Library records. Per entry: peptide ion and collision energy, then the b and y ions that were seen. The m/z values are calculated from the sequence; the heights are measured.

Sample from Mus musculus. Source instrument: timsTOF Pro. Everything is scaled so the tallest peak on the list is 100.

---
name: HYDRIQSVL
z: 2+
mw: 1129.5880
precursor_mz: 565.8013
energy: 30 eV
mz_array: [301.130,318.202,416.156,446.261,572.258,685.342,715.446,813.400,830.473,900.432,993.536,999.501]
intensity_array: [98,53,89,34,20,46,31,58,54,51,100,61]
ann: ["b2","y3","b3","y4","b4","b5","y6","b6","y7","b7","y8","b8"]

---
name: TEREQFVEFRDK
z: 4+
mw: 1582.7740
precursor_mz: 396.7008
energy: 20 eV
mz_array: [322.654,347.680,387.199,396.188,397.214,418.241,470.748,516.241,534.777,565.309,599.299,644.300,677.349,694.352,791.368,793.420,890.437,940.489]
intensity_array: [28,49,27,18,29,22,47,18,34,45,28,26,4,100,8,17,18,23]
ann: ["b5(2+)","y5(2+)","b3","b6(2+)","y6(2+)","y3","y7(2+)","b4","y8(2+)","y4","y9(2+)","b5","y10(2+)","y5","b6","y6","b7","y7"]

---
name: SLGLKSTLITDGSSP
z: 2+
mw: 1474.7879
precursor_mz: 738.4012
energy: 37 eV
mz_array: [499.324,563.231,687.404,800.488,913.572,977.479,1014.619]
intensity_array: [30,40,11,100,57,61,95]
ann: ["b5","y6","b7","b8","b9","y10","b10"]

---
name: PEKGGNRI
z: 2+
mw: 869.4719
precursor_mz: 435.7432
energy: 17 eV
mz_array: [459.267,516.289,583.283,644.384,773.426]
intensity_array: [100,48,64,13,34]
ann: ["y4","y5","b6","y6","y7"]

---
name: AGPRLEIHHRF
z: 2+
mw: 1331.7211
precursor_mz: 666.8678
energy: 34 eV
mz_array: [322.187,382.220,459.246,495.304,596.305,624.346,709.389,737.430,838.432,874.489,951.516,1011.548]
intensity_array: [29,71,63,41,67,38,35,69,100,34,38,22]
ann: ["y2","b4","y3","b5","y4","b6","y5","b7","y6","b8","y7","b9"]

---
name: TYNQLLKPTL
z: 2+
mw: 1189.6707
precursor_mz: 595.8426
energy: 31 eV
mz_array: [330.202,379.161,458.297,507.220,571.381,620.304,684.465,733.388,812.524,861.483,926.567,958.536,1059.583,1089.630]
intensity_array: [72,23,100,33,50,39,38,45,37,23,33,16,24,9]
ann: ["y3","b3","y4","b4","y5","b5","y6","b6","y7","b7","y8","b8","b9","y9"]

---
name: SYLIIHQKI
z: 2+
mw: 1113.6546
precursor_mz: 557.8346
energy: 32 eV
mz_array: [364.187,388.255,477.271,525.314,590.355,638.398,727.414,751.482,855.472,864.567]
intensity_array: [73,47,16,61,23,62,24,56,30,100]
ann: ["b3","y3","b4","y4","b5","y5","b6","y6","b7","y7"]

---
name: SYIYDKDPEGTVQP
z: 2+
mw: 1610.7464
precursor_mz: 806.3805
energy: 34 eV
mz_array: [343.198,364.187,501.267,527.250,642.277,727.362,770.372,842.389,885.399,970.484,982.452,1085.511]
intensity_array: [46,52,28,51,100,32,42,14,37,48,13,23]
ann: ["y3","b3","y5","b4","b5","y7","b6","y8","b7","y9","b8","y10"]

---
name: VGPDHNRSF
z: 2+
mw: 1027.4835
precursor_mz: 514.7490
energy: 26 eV
mz_array: [369.177,409.219,506.236,523.262,620.279,660.321,775.348,872.401,929.422]
intensity_array: [90,35,78,69,75,100,49,32,83]
ann: ["b4","y3","b5","y4","b6","y5","y6","y7","y8"]

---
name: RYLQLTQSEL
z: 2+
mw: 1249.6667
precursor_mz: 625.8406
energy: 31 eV
mz_array: [348.177,433.256,476.235,561.314,577.283,674.398,690.367,775.446,818.425,903.505,990.537]
intensity_array: [62,64,88,42,60,48,68,100,34,21,62]
ann: ["y3","b3","y4","b4","y5","b5","y6","b6","y7","b7","b8"]

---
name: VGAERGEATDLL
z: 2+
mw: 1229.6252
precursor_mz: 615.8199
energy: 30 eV
mz_array: [357.177,461.261,513.278,570.299,699.342,718.362,770.379,871.427,874.463,986.454,1003.505,1099.538]
intensity_array: [57,33,42,9,62,39,68,41,30,100,7,57]
ann: ["b4","y4","b5","b6","b7","y7","b8","b9","y8","b10","y9","b11"]

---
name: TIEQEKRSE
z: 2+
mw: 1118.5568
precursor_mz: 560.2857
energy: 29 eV
mz_array: [344.182,391.194,472.240,519.289,601.283,648.331,776.390,905.432,1018.516]
intensity_array: [37,33,9,38,34,58,76,100,26]
ann: ["b3","y3","b4","y4","b5","y5","y6","y7","y8"]

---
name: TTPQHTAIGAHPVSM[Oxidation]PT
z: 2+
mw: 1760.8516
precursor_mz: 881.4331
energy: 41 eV
mz_array: [364.154,428.214,451.186,565.273,647.307,666.321,737.358,784.366,850.442,855.403,907.463,912.424,978.500,1025.508,1096.546]
intensity_array: [46,81,36,82,100,21,46,25,51,8,41,28,29,40,50]
ann: ["y3","b4","y4","b5","y6","b6","b7","y7","b8","y8","b9","y9","b10","y10","y11"]